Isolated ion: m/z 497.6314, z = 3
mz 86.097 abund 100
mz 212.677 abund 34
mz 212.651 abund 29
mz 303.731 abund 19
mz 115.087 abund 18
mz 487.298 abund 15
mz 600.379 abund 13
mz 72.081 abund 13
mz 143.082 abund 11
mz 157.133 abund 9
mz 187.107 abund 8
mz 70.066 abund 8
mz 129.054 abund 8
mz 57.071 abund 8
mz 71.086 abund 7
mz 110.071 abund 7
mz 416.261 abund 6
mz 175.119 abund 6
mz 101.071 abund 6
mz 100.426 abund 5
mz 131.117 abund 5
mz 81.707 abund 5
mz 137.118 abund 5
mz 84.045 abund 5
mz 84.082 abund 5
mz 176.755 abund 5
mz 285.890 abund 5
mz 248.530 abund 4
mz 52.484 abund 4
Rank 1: AALQSVLAHLAGALR [0.90]
Modifications: none
Chemical formula: C66H115N21O18
Calculated mass: 1489.8729 Da
Intensity explained: 56%
Backbone bonds with an ion: 5 of 14
Protein: Methionine--tRNA ligase (metG, A0A3F3HG39)
Protein positions: 456-470
Protein's organism: Fructobacillus tropaeoli
Precursor neutral mass: 1489.872 Da
Order taken from the database: L3-H9, G12-L14
What each peak is: y1 +R = 175.119 | y4 +GAL = 416.261 | y5 +A = 487.298 | y6 +L = 600.379 | b2 +AA = 143.082 | a2 = 115.087 | SV internal = 187.107 | imm(V) = 72.081 | imm(Q-NH3) = 84.045 | imm(L/I) = 86.097 | imm(Q) = 101.071 | imm(H) = 110.071

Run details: Organism: Fructobacillus tropaeoli. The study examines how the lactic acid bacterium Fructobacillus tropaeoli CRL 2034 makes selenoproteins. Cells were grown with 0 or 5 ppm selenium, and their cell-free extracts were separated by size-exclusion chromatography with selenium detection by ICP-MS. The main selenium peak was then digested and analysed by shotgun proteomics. Recorded for this sample: strain: CRL 2034; material: cell-free extract; medium: MRSf; time: 24 h growth; extract: size-exclusion chromatography selenium peak fraction, trypsin digest. For digestion, trypsin was used. Precursors were fragmented using HCD; instrument: Q Exactive HF.